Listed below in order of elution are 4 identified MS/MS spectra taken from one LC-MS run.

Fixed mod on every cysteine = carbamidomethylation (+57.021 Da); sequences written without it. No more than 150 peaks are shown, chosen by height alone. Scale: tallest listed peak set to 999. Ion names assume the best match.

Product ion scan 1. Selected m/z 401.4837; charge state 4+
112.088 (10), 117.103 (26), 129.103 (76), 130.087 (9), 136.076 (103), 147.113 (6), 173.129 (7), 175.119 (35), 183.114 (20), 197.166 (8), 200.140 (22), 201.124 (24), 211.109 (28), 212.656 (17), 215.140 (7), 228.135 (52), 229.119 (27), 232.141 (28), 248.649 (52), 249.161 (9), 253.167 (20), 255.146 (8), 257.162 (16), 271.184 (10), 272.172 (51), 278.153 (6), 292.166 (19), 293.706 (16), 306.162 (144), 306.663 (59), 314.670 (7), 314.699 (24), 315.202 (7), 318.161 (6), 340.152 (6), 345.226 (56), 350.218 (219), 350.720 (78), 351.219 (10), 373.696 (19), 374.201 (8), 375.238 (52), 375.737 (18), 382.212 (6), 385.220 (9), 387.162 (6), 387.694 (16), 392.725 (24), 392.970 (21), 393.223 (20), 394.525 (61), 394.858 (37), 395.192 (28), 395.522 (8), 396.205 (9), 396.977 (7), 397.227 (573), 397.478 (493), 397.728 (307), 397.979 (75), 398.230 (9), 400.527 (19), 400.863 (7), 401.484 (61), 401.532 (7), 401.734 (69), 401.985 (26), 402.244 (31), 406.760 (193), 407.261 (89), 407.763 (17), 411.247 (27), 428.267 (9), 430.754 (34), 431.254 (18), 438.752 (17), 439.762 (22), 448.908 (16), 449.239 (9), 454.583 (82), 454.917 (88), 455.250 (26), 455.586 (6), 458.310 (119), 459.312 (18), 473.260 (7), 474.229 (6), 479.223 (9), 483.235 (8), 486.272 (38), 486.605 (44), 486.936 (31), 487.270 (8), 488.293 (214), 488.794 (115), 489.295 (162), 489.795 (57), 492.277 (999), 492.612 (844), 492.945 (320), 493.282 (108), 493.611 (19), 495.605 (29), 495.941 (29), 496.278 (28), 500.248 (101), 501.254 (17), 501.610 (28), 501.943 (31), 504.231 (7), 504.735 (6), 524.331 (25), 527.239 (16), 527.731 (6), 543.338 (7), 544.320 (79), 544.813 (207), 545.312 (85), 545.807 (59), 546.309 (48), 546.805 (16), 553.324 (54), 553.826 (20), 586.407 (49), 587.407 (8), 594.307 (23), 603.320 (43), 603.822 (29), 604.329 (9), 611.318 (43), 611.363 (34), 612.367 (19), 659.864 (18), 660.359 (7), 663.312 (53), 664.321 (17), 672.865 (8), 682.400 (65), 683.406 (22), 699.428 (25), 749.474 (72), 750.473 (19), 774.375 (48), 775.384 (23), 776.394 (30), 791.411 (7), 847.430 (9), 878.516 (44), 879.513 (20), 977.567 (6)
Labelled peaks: 175.119 = y1 +R, 272.172 = y2 +P, 271.184 = y4++ +LR, 314.699 = y5++ +S, 699.428 = y6 +A, 350.218 = y6++, 406.760 = y7++ +L, 488.293 = y8++ +Y, 545.807 = y9++ +D, 603.320 = y10++ +D, 454.583 = y11+++ +R, 492.277 = y12+++ +L, 257.162 = b4++, 791.411 = b6 +DY, 396.205 = b6++, 255.146 = y2-NH3, 411.247 = y3-NH3, 524.331 = y4-NH3, 611.363 = y5-NH3, 682.400 = y6-NH3, 248.649 = b4-NH3++, 611.318 = b5-NH3, 306.162 = b5-NH3++, 774.375 = b6-NH3, 387.694 = b6-NH3++, 396.977 = prec-H2O++++, 397.227 = prec-NH3++++, 401.484 = prec++++, 173.129 = internal SL-CO, 183.114 = internal SL-H2O, 201.124 = internal SL, 385.220 = internal LRD, 387.162 = internal RDD, 500.248 = internal LRDD, 112.088 = imm(R-NH3), 136.076 = imm(Y), 306.663 = b5-NH3++ isotope, 315.202 = y5++ isotope, 350.720 = y6++ isotope, 351.219 = y6++ 2nd isotope, 397.478 = prec-NH3++++ isotope, 397.728 = prec-NH3++++ 2nd isotope, 397.979 = prec-NH3++++ 3rd isotope, 401.734 = prec++++ isotope, 401.985 = prec++++ 2nd isotope, 407.261 = y7++ isotope, 407.763 = y7++ 2nd isotope, 454.917 = y11+++ isotope, 455.250 = y11+++ 2nd isotope, 455.586 = y11+++ 3rd isotope, 488.794 = y8++ isotope, 492.612 = y12+++ isotope, 492.945 = y12+++ 2nd isotope, 493.282 = y12+++ 3rd isotope, 501.254 = internal LRDD isotope, 546.309 = y9++ isotope, 603.822 = y10++ isotope, 604.329 = y10++ 2nd isotope, 612.367 = y5-NH3 isotope, 683.406 = y6-NH3 isotope, 775.384 = b6-NH3 isotope
Rank 1: KLRDDYLASLRPR 0.99
Matched intensity: 71% | Protein's organism: Homo sapiens

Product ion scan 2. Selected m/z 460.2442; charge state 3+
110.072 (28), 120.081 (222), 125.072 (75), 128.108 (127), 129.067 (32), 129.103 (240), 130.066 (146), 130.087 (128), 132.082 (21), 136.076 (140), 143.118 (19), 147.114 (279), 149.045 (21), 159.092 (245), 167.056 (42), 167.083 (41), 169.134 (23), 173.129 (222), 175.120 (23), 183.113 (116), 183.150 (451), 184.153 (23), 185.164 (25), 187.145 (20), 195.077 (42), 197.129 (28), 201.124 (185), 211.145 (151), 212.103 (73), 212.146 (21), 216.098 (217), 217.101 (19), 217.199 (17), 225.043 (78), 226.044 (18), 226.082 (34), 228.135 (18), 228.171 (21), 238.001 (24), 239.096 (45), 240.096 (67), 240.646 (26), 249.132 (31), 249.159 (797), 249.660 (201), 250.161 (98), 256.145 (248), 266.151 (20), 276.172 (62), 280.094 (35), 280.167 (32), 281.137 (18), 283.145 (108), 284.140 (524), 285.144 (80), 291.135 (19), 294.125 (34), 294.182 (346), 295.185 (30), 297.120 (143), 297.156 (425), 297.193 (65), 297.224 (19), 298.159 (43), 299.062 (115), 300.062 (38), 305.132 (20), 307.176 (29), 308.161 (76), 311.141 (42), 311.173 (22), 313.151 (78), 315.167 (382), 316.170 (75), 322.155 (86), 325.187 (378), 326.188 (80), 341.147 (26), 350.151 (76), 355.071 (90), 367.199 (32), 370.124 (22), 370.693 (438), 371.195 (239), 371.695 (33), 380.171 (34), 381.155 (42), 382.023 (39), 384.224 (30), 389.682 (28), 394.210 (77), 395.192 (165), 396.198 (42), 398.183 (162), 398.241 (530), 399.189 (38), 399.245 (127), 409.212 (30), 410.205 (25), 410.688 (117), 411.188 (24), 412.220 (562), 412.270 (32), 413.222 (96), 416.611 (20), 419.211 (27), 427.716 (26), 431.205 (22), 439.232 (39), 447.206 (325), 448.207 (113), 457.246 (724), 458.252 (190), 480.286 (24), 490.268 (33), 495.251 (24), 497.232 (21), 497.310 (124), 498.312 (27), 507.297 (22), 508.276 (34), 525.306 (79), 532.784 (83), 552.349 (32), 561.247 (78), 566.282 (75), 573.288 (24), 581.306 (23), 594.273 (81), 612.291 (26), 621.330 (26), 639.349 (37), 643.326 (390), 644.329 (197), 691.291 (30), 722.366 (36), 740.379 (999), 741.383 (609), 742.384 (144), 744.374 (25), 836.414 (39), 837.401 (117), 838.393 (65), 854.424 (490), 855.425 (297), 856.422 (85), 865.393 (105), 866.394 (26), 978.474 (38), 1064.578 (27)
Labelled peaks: 147.114 = y1 +K, 294.182 = y2 +F, 457.246 = y3 +Y, 643.326 = y4 +W, 740.379 = y5 +P, 370.693 = y5++, 854.424 = y6 +N, 427.716 = y6++, 532.784 = y8++ +PI, 201.124 = b2 +VT, 315.167 = b3 +N, 412.220 = b4 +P, 525.306 = b5 +I, 639.349 = b6 +N, 129.103 = y1-H2O, 130.087 = y1-NH3, 276.172 = y2-H2O, 837.401 = y6-NH3, 183.113 = b2-H2O, 297.156 = b3-H2O, 394.210 = b4-H2O, 395.192 = b4-NH3, 507.297 = b5-H2O, 508.276 = b5-NH3, 173.129 = a2, 384.224 = a4, 497.310 = a5, 183.150 = internal PI-CO, 211.145 = internal PI, 212.103 = internal NP, 216.098 = internal TN, 228.135 = internal IN, 256.145 = internal PW-CO, 283.145 = internal YF-CO, 284.140 = internal PW, 311.141 = internal YF, 313.151 = internal TNP, 322.155 = internal WY-CO, 325.187 = internal NPI, 350.151 = internal WY, 398.183 = internal NPW, 439.232 = internal NPIN, 447.206 = internal PWY, 561.247 = internal NPWY, 594.273 = internal PWYF, 120.081 = imm(F), 136.076 = imm(Y), 159.092 = imm(W), 184.153 = internal PI-CO isotope, 212.146 = internal PI isotope, 217.101 = internal TN isotope, 285.144 = internal PW isotope, 295.185 = y2 isotope, 298.159 = b3-H2O isotope, 316.170 = b3 isotope, 326.188 = internal NPI isotope, 371.195 = y5++ isotope, 371.695 = y5++ 2nd isotope, 396.198 = b4-NH3 isotope, 399.189 = internal NPW isotope, 413.222 = b4 isotope, 448.207 = internal PWY isotope, 458.252 = y3 isotope, 498.312 = a5 isotope, 644.329 = y4 isotope, 741.383 = y5 isotope, 742.384 = y5 2nd isotope, 855.425 = y6 isotope, 856.422 = y6 2nd isotope
Rank 1: VTNPINPWYFK 0.99
Matched intensity: 73% | Protein's organism: Homo sapiens

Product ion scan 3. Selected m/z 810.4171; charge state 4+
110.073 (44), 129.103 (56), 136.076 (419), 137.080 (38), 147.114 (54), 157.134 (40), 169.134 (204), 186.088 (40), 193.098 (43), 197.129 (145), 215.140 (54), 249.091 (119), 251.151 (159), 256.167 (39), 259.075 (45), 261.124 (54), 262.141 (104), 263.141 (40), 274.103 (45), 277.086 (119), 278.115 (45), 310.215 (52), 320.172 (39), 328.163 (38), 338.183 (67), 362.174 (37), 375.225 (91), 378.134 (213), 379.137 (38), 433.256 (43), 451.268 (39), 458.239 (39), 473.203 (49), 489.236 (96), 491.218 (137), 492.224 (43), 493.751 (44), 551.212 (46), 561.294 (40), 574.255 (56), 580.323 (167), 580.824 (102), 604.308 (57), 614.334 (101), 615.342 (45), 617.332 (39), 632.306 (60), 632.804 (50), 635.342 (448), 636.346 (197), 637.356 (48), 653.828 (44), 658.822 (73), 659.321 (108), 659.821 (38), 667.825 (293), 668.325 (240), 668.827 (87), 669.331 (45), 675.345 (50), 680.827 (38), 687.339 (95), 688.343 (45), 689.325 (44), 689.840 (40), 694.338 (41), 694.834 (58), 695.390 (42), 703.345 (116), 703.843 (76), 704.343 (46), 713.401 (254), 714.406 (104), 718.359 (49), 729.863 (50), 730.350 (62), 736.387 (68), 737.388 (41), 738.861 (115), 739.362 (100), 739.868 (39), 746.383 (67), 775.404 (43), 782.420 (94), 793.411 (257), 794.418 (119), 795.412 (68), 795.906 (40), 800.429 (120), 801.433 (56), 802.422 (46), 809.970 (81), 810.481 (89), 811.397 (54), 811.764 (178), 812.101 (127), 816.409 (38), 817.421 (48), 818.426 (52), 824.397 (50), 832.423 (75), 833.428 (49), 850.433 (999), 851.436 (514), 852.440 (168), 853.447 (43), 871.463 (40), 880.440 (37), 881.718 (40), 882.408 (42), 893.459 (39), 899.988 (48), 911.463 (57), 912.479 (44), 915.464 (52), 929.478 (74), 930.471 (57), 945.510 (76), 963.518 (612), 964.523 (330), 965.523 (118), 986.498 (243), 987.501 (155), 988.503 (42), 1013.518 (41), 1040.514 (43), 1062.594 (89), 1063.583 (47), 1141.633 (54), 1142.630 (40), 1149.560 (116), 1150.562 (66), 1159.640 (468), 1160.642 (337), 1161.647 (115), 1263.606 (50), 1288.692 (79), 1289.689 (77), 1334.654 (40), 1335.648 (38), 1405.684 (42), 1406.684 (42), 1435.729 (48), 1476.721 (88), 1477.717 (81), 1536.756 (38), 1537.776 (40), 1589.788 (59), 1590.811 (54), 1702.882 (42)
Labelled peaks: 147.114 = y1 +K, 262.141 = y2 +D, 375.225 = y3 +L, 635.342 = y5 +PY, 736.387 = y6 +T, 793.411 = y7 +G, 850.433 = y8 +G, 963.518 = y9 +L, 1062.594 = y10 +V, 1159.640 = y11 +P, 580.323 = y11++, 1288.692 = y12 +E, 1435.729 = y13 +M[Oxidation], 718.359 = y13++, 1536.756 = y14 +T, 251.151 = b2 +LH, 338.183 = b3 +S, 451.268 = b4 +I, 614.334 = b5 +Y, 713.401 = b6 +V, 800.429 = b7 +S, 929.478 = b8 +E, 986.498 = b9 +G, 493.751 = b9++, 1149.560 = b10 +Y, 1263.606 = b11 +N, 632.306 = b11++, 1334.654 = b12 +A, 667.825 = b12++, 1405.684 = b13 +A, 703.345 = b13++, 1476.721 = b14 +A, 738.861 = b14++, 1589.788 = b15 +I, 1702.882 = b16 +L, 1040.514 = b19++ +TM[Oxidation]E, 129.103 = y1-H2O, 617.332 = y5-H2O, 775.404 = y7-H2O, 832.423 = y8-H2O, 945.510 = y9-H2O, 1141.633 = y11-H2O, 320.172 = b3-H2O, 433.256 = b4-H2O, 695.390 = b6-H2O, 782.420 = b7-H2O, 911.463 = b8-H2O, 658.822 = b12-H2O++, 694.338 = b13-H2O++, 694.834 = b13-NH3++, 729.863 = b14-H2O++, 730.350 = b14-NH3++, 893.459 = b17-H2O++, 1537.776 = b29-H2O++, 794.418 = prec-CH4SO++++, 169.134 = internal PV-CO, 186.088 = internal NA, 197.129 = internal PV, 215.140 = internal LT, 249.091 = internal TM[Oxidation], 256.167 = internal AAI, 259.075 = internal M[Oxidation]E-H2O, 261.124 = internal PY, 263.141 = internal YV, 274.103 = internal SEG, 277.086 = internal M[Oxidation]E, 278.115 = internal YN, 310.215 = internal PVL, 328.163 = internal NAAA, 362.174 = internal LTM[Oxidation], 378.134 = internal TM[Oxidation]E, 489.236 = internal PYLD, 491.218 = internal LTM[Oxidation]E, 110.073 = imm(H), 136.076 = imm(Y), 137.080 = imm(Y) isotope, 379.137 = internal TM[Oxidation]E isotope, 492.224 = internal LTM[Oxidation]E isotope, 580.824 = y11++ isotope, 615.342 = b5 isotope, 632.804 = b11++ isotope, 636.346 = y5 isotope, 659.321 = b12-H2O++ isotope, 659.821 = b12-H2O++ 2nd isotope, 668.325 = b12++ isotope, 668.827 = b12++ 2nd isotope, 669.331 = b12++ 3rd isotope, 703.843 = b13++ isotope, 704.343 = b13++ 2nd isotope, 714.406 = b6 isotope, 737.388 = y6 isotope, 739.362 = b14++ isotope, 739.868 = b14++ 2nd isotope, 801.433 = b7 isotope, 833.428 = y8-H2O isotope, 851.436 = y8 isotope, 852.440 = y8 2nd isotope, 853.447 = y8 3rd isotope, 964.523 = y9 isotope, 965.523 = y9 2nd isotope, 987.501 = b9 isotope, 988.503 = b9 2nd isotope, 1142.630 = y11-H2O isotope, 1150.562 = b10 isotope, 1160.642 = y11 isotope, 1161.647 = y11 2nd isotope, 1289.689 = y12 isotope, 1335.648 = b12 isotope, 1406.684 = b13 isotope, 1477.717 = b14 isotope
Rank 1: LHSIYVSEGYNAAAILTM[Oxidation]EPVLGGTPYLDK 0.99
Matched intensity: 85% | Protein's organism: Homo sapiens

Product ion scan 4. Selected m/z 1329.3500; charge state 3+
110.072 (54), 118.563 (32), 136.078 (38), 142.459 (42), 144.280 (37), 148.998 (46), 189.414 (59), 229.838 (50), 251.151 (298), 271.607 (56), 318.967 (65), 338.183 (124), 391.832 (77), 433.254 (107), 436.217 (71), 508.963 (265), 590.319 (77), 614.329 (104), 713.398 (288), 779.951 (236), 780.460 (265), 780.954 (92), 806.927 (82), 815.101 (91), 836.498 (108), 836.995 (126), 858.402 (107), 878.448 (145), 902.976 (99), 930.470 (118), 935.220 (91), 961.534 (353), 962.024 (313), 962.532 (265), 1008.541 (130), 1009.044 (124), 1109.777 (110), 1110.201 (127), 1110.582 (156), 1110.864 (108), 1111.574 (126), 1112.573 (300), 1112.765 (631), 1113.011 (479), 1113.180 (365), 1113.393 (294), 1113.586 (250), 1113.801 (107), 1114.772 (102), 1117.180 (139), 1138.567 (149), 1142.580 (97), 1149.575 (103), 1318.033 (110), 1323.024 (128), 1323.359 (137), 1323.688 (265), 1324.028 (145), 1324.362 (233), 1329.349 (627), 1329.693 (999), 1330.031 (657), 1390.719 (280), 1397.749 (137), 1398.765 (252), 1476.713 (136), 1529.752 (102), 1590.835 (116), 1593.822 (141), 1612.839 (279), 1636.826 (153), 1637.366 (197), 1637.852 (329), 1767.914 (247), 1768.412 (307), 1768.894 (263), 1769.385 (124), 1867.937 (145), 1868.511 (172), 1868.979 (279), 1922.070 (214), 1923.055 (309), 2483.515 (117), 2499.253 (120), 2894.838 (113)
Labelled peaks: 436.217 = y4, 1397.749 = y12, 1612.839 = y15 +GGT, 806.927 = y15++, 1922.070 = y18 +PVL, 961.534 = y18++, 1636.826 = y31++, 1767.914 = y33++ +YV, 1867.937 = y35++ +SI, 251.151 = b2 +LH, 338.183 = b3 +S, 614.329 = b5 +IY, 713.398 = b6 +V, 1149.575 = b10, 1476.713 = b14, 433.254 = b4-H2O, 1529.752 = b29-H2O++, 1593.822 = b30-H2O++, 1323.024 = prec-H2O+++, 110.072 = imm(H), 136.078 = imm(Y), 1323.359 = prec-H2O+++ isotope, 1323.688 = prec-H2O+++ 2nd isotope, 1324.028 = prec-H2O+++ 3rd isotope, 1768.412 = y33++ isotope
Rank 1: LHSIYVSEGYNAAAILTMEPVLGGTPYLDKFVVSSSR picked at isotope +1 0.90
Matched intensity: 26% | Protein's organism: Homo sapiens

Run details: Sample species: Homo sapiens. Cleaved with trypsin. Fragmentation method: HCD.